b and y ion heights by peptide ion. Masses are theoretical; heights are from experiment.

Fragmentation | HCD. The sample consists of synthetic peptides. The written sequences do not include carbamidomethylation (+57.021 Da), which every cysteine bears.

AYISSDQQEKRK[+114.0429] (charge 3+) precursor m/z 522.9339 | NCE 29
235.108 (18.0) "b2"
261.156 (1.0) "y1"
348.192 (1.0) "b3"
417.257 (2.0) "y2"
465.759 (5.0) "y6++"
523.273 (6.0) "y7++"
545.352 (3.0) "y3"
566.789 (15.0) "y8++"
610.305 (96.0) "y9++"
666.847 (100.0) "y10++"
674.394 (3.0) "y4"
748.379 (7.0) "y11++"
802.453 (3.0) "y5"
930.512 (1.0) "y6"

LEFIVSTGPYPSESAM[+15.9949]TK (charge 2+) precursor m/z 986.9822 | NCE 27
147.113 (2.0) "y1"
243.134 (45.0) "b2"
248.160 (5.0) "y2"
390.202 (100.0) "b3"
395.196 (6.0) "y3"
466.233 (5.0) "y4"
503.286 (40.0) "b4"
553.265 (13.0) "y5"
563.758 (2.0) "y10++"
592.269 (2.0) "y11++"
602.355 (20.0) "b5"
642.792 (2.0) "y12++"
682.308 (4.0) "y6"
686.308 (3.0) "y13++"
689.387 (5.0) "b6"
735.843 (4.0) "y14++"
769.340 (4.0) "y7"
790.435 (2.0) "b7"
792.385 (2.0) "y15++"
847.456 (5.0) "b8"
865.919 (2.0) "y16++"
866.392 (55.0) "y8"
1029.456 (4.0) "y9"
1107.572 (2.0) "b10"
1126.509 (58.0) "y10"
1183.530 (70.0) "y11"
1284.578 (31.0) "y12"
1371.610 (72.0) "y13"
1470.678 (32.0) "y14"
1583.762 (4.0) "y15"

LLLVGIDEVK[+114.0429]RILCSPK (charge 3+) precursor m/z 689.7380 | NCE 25
227.175 (34.0) "b2"
340.259 (20.0) "b3"
439.328 (6.0) "b4"
496.349 (2.0) "b5"
609.433 (1.0) "b6"
672.377 (3.0) "y10++"
729.890 (9.0) "y11++"
786.432 (10.0) "y12++"
814.943 (93.0) "y13++"
864.477 (67.0) "y14++"
921.019 (100.0) "y15++"
977.561 (8.0) "y16++"

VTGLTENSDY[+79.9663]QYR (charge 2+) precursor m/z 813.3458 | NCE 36
175.119 (37.0) "y1"
201.123 (33.0) "b2"
258.145 (28.0) "b3"
338.182 (23.0) "y2"
371.229 (5.0) "b4"
456.168 (2.0) "y6++"
466.241 (19.0) "y3"
472.277 (2.0) "b5"
513.190 (2.0) "y7++"
601.319 (2.0) "b6"
709.271 (74.0) "y4"
824.297 (38.0) "y5"
911.329 (84.0) "y6"
1025.372 (100.0) "y7"
1154.415 (36.0) "y8"
1255.463 (96.0) "y9"
1368.547 (7.0) "y10"
1425.568 (18.0) "y11"
1526.616 (4.0) "y12"

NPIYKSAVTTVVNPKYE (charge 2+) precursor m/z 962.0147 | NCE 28
212.103 (18.2) "b2"
325.187 (54.5) "b3"
488.250 (18.2) "b4"
536.271 (63.6) "y4"
616.345 (18.2) "b5"
650.314 (36.4) "y5"
654.346 (9.1) "y12++"
703.377 (18.2) "b6"
718.393 (18.2) "y13++"
749.383 (18.2) "y6"
774.414 (9.1) "b7"
848.451 (9.1) "y7"
873.483 (18.2) "b8"
888.488 (100.0) "b16++"
904.993 (18.2) "y16++"
949.499 (9.1) "y8"
1050.547 (27.3) "y9"
1149.615 (9.1) "y10"
1174.647 (9.1) "b11"
1273.715 (27.3) "b12"
1307.684 (63.6) "y12"
1387.758 (36.4) "b13"
1435.779 (18.2) "y13"
1598.842 (18.2) "y14"

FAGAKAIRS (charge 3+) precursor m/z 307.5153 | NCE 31
219.113 (4.0) "b2"
262.151 (8.0) "y2"
276.134 (4.0) "b3"
287.687 (20.0) "y5++"
323.206 (7.0) "y6++"
351.716 (26.0) "y7++"
375.235 (25.0) "y3"
387.235 (22.0) "y8++"
446.272 (100.0) "y4"
574.367 (30.0) "y5"
645.404 (8.0) "y6"
702.426 (8.0) "y7"

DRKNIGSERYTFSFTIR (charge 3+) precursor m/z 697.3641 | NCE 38
175.119 (100.0) "y1"
272.135 (9.3) "b2"
288.203 (7.4) "y2"
389.251 (5.6) "y3"
514.273 (5.6) "b4"
528.781 (9.3) "b9++"
536.319 (9.3) "y4"
595.819 (9.3) "y9++"
623.351 (18.5) "y5"
627.357 (3.7) "b5"
684.379 (3.7) "b6"
703.857 (3.7) "y11++"
732.367 (18.5) "y12++"
734.371 (7.4) "b12++"
770.420 (18.5) "y6"
771.411 (11.1) "b7"
777.887 (11.1) "b13++"
788.910 (11.1) "y13++"
845.931 (22.2) "y14++"
851.421 (13.0) "b14++"
871.467 (20.4) "y7"
900.453 (7.4) "b8"
901.945 (9.3) "b15++"
909.979 (22.2) "y15++"
958.487 (5.6) "b16++"
1034.531 (16.7) "y8"

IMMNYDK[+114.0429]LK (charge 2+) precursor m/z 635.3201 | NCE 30
147.113 (18.0) "y1"
245.132 (38.0) "b2"
260.197 (7.0) "y2"
502.335 (10.0) "y3"
513.258 (7.0) "y7++"
578.778 (9.0) "y8++"
617.362 (19.0) "y4"
780.425 (29.0) "y5"
894.468 (58.0) "y6"
1025.508 (100.0) "y7"
1156.549 (25.0) "y8"

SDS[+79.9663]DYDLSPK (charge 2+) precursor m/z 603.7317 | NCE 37
147.113 (26.0) "y1"
203.066 (18.0) "b2"
244.166 (100.0) "y2"
331.198 (51.0) "y3"
361.690 (2.0) "y6++"
370.065 (2.0) "b3"
444.282 (22.0) "y4"
559.309 (30.0) "y5"
722.372 (26.0) "y6"
837.399 (8.0) "y7"

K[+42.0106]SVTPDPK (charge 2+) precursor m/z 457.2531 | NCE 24
147.113 (20.0) "y1"
244.166 (100.0) "y2"
258.145 (22.0) "b2"
357.213 (17.0) "b3"
456.245 (27.0) "y4"
458.261 (38.0) "b4"
557.293 (20.0) "y5"
656.361 (33.0) "y6"
670.341 (30.0) "b6"
743.393 (26.0) "y7"

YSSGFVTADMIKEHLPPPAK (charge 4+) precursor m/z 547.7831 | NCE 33
147.113 (15.0) "y1"
218.150 (3.0) "y2"
251.103 (15.0) "b2"
255.158 (15.0) "y5++"
315.203 (18.0) "y3"
395.156 (1.0) "b4"
412.255 (43.0) "y4"
508.798 (6.0) "y9++"
509.308 (100.0) "y5"
516.613 (4.0) "y14+++"
542.225 (6.0) "b5"
549.636 (1.0) "y15+++"
565.340 (8.0) "y10++"
622.392 (8.0) "y6"
630.860 (10.0) "y11++"
641.293 (3.0) "b6"
688.374 (15.0) "y12++"
723.892 (19.0) "y13++"
759.451 (4.0) "y7"
774.416 (40.0) "y14++"
823.950 (15.0) "y15++"
888.494 (9.0) "y8"
897.485 (1.0) "y16++"
925.995 (4.0) "y17++"
1016.589 (10.0) "y9"
1129.673 (3.0) "y10"

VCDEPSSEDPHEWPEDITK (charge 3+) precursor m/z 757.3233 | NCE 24
147.113 (2.0) "y1"
248.160 (5.0) "y2"
260.106 (47.0) "b2"
361.245 (5.0) "y3"
375.133 (19.0) "b3"
476.271 (2.0) "y4"
504.176 (25.0) "b4"
577.777 (3.0) "y9++"
626.304 (70.0) "y10++"
683.817 (2.0) "y11++"
702.367 (13.0) "y6"
748.339 (2.0) "y12++"
791.855 (5.0) "y13++"
835.371 (6.0) "y14++"
883.897 (100.0) "y15++"
888.446 (9.0) "y7"
948.418 (12.0) "y16++"
1005.932 (60.0) "y17++"
1017.489 (5.0) "y8"
1019.362 (12.0) "b9"
1085.947 (9.0) "y18++"
1251.600 (11.0) "y10"